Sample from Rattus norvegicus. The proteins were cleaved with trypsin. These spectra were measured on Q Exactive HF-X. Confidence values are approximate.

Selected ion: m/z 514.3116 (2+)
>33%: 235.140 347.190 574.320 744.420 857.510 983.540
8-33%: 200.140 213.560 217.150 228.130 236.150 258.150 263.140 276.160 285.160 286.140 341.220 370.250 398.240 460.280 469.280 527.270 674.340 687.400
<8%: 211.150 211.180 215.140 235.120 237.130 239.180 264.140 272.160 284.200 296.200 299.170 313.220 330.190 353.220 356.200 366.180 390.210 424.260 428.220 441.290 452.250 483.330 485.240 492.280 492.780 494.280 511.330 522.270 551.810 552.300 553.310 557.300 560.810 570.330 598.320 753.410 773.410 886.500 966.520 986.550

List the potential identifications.
* GLLGINIAEK	very strong, 99%

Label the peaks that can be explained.
744.42 = y7 | 857.51 = y8 | 347.19 = y3 | 574.32 = y5 | 398.24 = int(LGIN) | 687.40 = y6 | 460.28 = y4 | 341.22 = b4 | 276.16 = y2 | 258.15 = y2-H2O | 299.17 = int(NIA) | 284.20 = b3 | 557.30 = y5-NH3

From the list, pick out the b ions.
b3 and b4.